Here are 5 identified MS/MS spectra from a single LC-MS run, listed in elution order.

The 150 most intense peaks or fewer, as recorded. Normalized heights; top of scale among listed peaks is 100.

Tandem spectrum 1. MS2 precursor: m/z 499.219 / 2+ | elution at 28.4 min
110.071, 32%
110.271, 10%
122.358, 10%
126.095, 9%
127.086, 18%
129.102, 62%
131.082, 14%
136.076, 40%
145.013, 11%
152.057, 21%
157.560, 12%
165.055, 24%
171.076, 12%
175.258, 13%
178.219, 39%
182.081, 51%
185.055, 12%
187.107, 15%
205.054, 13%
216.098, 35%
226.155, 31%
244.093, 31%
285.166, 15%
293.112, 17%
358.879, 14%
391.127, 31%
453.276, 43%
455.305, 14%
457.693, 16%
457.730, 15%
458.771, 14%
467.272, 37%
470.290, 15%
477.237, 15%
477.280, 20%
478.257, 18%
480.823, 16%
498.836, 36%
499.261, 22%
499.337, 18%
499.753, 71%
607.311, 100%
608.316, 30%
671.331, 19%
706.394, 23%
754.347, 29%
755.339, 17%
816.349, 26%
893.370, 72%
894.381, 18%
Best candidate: NEM(ox)PKAEY
Confidence: strong, 90%
Formula: C42H64N10O16S; Share of listed intensity explained: 30%; Backbone bonds with an ion: 3 of 7; From protein: Probable ATP-dependent RNA helicase DDX60 (DDX60, Q8IY21); Location: 19-26
What each peak is: 607.311 (y5); 182.081 (y1); 136.076 (immonium Y); 216.098 (a2); 391.127 (b3); 244.093 (b2); 608.316 (y5 iso1); 754.347 (y6); 816.349 (b7); 293.112 (y2-18)

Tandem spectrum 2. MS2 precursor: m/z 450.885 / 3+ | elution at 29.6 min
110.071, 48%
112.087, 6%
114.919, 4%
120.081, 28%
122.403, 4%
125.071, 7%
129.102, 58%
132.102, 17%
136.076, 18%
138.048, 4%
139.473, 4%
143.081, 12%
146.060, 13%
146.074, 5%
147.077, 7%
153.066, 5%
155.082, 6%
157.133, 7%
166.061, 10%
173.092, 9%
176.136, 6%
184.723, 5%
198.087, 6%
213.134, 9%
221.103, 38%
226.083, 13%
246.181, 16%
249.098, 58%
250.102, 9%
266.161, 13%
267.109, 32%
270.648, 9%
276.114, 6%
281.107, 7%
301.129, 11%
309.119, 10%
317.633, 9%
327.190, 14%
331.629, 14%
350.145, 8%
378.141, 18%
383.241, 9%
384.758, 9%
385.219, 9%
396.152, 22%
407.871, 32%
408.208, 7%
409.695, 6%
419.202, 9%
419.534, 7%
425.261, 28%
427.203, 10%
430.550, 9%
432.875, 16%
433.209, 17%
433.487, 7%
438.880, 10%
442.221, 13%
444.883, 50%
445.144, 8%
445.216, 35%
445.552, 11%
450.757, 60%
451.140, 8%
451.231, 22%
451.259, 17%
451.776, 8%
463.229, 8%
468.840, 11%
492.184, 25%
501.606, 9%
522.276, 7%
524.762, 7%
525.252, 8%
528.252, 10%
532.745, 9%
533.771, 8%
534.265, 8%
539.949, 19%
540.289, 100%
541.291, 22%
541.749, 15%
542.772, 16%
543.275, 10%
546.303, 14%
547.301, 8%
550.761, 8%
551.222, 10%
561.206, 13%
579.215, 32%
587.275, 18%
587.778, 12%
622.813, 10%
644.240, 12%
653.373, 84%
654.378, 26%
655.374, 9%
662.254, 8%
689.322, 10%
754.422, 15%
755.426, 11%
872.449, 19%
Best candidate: EHENSTLDRHL
Confidence: very strong, 99%
Formula: C55H87N19O21; Share of listed intensity explained: 49%; Backbone bonds with an ion: 9 of 10; From protein: Disheveled-associated activator of morphogenesis 1 (DAAM1, Q9Y4D1); Location: 322-332
What each peak is: 540.289 (y4); 653.373 (y5); 249.098 (b2-18); 444.883 (prec-18^3); 110.071 (immonium H); 445.216 (prec-18^3 iso1); 267.109 (b2); 407.871 (y10^3); 579.215 (b5-18); 425.261 (y3); 654.378 (y5 iso1); 492.184 (b4-18); 396.152 (b3); 541.291 (y4 iso1); 378.141 (b3-18); 132.102 (y1); 542.772 (y9^2); 754.422 (y6); 541.749 (b9^2); 327.190 (y5^2); 755.426 (y6 iso1); 445.552 (prec-18^3 iso2); 543.275 (y9^2 iso1); 250.102 (b2-18 iso1); 213.134 (y3^2); 385.219 (internal LDR); 270.648 (y4^2); 532.745 (b9-18^2); 533.771 (y9-18^2); 408.208 (y10^3 iso1); 522.276 (y4-18); 112.087 (immonium R-17)

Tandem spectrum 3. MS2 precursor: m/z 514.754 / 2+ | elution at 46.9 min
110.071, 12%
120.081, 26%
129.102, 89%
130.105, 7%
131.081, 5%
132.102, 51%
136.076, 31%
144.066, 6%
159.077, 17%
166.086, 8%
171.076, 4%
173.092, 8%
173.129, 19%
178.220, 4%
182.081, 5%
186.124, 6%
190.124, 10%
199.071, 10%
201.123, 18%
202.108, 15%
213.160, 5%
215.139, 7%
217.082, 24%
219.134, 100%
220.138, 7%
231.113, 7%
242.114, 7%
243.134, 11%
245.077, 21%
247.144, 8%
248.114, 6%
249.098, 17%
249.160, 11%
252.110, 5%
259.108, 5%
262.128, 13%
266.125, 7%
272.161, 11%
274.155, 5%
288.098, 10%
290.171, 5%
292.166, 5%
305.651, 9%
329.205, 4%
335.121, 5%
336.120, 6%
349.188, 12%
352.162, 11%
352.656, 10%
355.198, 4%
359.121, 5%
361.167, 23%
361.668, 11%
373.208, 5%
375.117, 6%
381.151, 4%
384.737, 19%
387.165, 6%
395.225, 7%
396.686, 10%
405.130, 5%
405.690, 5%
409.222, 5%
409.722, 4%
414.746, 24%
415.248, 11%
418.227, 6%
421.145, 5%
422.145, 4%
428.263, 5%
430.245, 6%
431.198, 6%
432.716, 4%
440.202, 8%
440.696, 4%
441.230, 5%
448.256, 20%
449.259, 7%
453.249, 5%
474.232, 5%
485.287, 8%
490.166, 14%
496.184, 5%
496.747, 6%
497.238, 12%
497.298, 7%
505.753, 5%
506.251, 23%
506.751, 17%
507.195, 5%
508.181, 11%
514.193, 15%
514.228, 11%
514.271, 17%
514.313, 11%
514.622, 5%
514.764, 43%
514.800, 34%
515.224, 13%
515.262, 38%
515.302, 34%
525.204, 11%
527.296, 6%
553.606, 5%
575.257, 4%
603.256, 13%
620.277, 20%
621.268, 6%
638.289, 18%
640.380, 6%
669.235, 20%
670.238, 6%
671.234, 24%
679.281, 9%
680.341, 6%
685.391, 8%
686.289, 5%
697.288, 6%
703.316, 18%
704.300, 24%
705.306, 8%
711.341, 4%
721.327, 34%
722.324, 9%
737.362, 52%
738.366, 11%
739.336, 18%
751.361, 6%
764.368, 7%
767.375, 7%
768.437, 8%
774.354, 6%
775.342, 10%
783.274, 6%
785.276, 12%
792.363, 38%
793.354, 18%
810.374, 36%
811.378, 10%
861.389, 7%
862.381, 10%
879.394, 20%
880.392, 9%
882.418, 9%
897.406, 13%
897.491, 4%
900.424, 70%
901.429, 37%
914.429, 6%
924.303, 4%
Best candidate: QHDGSITASL
Confidence: very strong, 99%
Formula: C42H69N13O17; Share of listed intensity explained: 30%; Backbone bonds with an ion: 7 of 9; From protein: cAMP-responsive element modulator (CREM, Q03060); Location: 9-18
What each peak is: 219.134 (y2); 132.102 (y1); 792.363 (b8-18); 810.374 (b8); 721.327 (b7-18); 361.167 (b7-18^2); 620.277 (b6-18); 879.394 (b9-18); 739.336 (b7); 638.289 (b6); 201.123 (y2-18); 793.354 (b8-17); 249.098 (b2-17); 897.406 (b9); 110.071 (immonium H); 361.668 (b7-18^2 iso1); 272.161 (y3-18); 508.181 (b5-17); 525.204 (b5); 396.686 (b8-18^2); 811.378 (b8 iso1); 880.392 (b9-18 iso1); 722.324 (b7-18 iso1); 440.202 (b9-18^2); 220.138 (y2 iso1); 266.125 (b2); 621.268 (b6-17); 248.114 (b2-18); 373.208 (y4-18); 507.195 (b5-18); 421.145 (b4-17); 505.753 (prec-18^2); 290.171 (y3); 405.690 (b8^2); 381.151 (b3); 711.341 (a7); 440.696 (b9-17^2)

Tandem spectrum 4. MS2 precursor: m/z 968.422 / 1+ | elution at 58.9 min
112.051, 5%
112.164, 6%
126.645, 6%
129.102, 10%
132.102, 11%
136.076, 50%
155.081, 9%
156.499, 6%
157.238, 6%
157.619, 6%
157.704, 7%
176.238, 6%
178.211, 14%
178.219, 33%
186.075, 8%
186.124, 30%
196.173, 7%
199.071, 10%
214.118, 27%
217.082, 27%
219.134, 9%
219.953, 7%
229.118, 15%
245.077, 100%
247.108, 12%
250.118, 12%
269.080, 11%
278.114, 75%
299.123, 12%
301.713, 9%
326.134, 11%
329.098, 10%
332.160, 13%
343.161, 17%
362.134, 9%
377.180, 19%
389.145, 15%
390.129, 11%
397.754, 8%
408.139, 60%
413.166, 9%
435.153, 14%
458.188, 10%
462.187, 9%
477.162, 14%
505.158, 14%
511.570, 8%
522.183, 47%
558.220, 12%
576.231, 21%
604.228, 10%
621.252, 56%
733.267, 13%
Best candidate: DEYNVESI
Confidence: very strong, 99%
Formula: C41H61N9O18; Share of listed intensity explained: 62%; Backbone bonds with an ion: 6 of 7; From protein: Large ribosomal subunit protein uL18 (RPL5, P46777); Location: 128-135
What each peak is: 245.077 (b2); 278.114 (internal YN); 408.139 (b3); 621.252 (b5); 136.076 (immonium Y); 522.183 (b4); 186.124 (internal NV-28); 217.082 (a2); 214.118 (internal NV); 377.180 (internal YNV); 343.161 (internal NVE); 229.118 (internal VE); 505.158 (b4-17); 733.267 (b6-17); 250.118 (internal YN-28); 132.102 (y1); 604.228 (b5-17); 219.134 (y2)

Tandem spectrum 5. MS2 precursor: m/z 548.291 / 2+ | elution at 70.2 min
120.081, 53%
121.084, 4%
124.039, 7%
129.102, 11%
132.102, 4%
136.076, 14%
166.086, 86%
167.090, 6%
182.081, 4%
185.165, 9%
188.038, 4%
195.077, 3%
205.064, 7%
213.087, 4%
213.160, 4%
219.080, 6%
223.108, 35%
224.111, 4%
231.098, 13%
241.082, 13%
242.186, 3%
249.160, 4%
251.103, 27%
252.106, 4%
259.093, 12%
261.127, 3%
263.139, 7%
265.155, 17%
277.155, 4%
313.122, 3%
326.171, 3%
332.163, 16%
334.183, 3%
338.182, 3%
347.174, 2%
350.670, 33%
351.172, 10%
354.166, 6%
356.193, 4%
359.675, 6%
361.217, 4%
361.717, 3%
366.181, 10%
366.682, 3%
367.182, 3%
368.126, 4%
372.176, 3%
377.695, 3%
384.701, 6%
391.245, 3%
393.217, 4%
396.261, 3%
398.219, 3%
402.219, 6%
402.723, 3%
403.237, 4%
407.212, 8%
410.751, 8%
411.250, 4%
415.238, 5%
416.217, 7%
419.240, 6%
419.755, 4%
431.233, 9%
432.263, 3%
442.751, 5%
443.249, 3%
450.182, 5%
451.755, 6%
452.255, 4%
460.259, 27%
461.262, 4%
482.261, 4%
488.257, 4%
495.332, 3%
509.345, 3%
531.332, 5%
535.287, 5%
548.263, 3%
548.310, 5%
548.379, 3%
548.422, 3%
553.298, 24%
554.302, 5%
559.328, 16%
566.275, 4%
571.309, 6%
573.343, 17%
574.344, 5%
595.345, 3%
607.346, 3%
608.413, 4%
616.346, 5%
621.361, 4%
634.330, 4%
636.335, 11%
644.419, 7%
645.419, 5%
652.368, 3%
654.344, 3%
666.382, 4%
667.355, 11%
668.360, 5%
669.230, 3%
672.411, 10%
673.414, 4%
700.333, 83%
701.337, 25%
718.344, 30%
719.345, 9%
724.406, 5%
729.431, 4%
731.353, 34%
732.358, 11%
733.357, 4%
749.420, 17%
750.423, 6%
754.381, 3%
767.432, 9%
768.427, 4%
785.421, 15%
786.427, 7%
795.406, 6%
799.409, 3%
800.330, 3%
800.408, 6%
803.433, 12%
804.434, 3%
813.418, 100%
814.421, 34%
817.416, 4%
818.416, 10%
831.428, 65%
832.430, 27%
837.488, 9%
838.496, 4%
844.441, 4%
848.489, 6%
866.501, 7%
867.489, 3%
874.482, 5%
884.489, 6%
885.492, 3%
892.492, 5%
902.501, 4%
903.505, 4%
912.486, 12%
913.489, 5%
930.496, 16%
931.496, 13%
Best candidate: EELKAM(ox)LVF
Confidence: very strong, 99%
Formula: C50H82N10O15S; Share of listed intensity explained: 59%; Backbone bonds with an ion: 6 of 8; From protein: Lysosomal Pro-X carboxypeptidase (PRCP, P42785); Location: 111-119
What each peak is: 813.418 (b7-18); 166.086 (y1); 700.333 (b6-18); 831.428 (b7); 120.081 (immonium F); 814.421 (b7-18 iso1); 350.670 (b6-18^2); 718.344 (b6); 832.430 (b7 iso1); 460.259 (internal LKAM(ox)); 701.337 (b6-18 iso1); 553.298 (b5-18); 265.155 (y2); 332.163 (internal AM(ox)L); 930.496 (b8); 241.082 (b2-18); 931.496 (b8 iso1); 231.098 (a2); 259.093 (b2); 912.486 (b8-18); 803.433 (a7); 351.172 (b6-18^2 iso1); 767.432 (b7-64); 431.233 (internal AM(ox)LV); 185.165 (internal LV-28); 837.488 (y7); 719.345 (b6 iso1); 407.212 (b7-18^2); 416.217 (b7^2); 866.501 (b8-64); 167.090 (y1 iso1); 354.166 (b3-18); 359.675 (b6^2); 571.309 (b5); 219.080 (internal AM(ox)); 724.406 (y6); 913.489 (b8-18 iso1); 554.302 (b5-18 iso1); 461.262 (internal LKAM(ox) iso1); 902.501 (a8); 277.155 (b5-18^2); 213.160 (internal LV); 838.496 (y7 iso1); 482.261 (b4-18); 121.084 (immonium F iso1); 261.127 (internal M(ox)L); 804.434 (a7 iso1); 372.176 (b3); 242.186 (internal LK); 654.344 (b6-64); 347.174 (internal KAM(ox))

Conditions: This sample is of Homo sapiens origin. Conditions of this sample: extract: HLA-I bound peptides (immunoprecipitation). Protease treatment was omitted before the peptides were measured. Mass spectrometer Orbitrap Fusion Lumos, fragmentation HCD.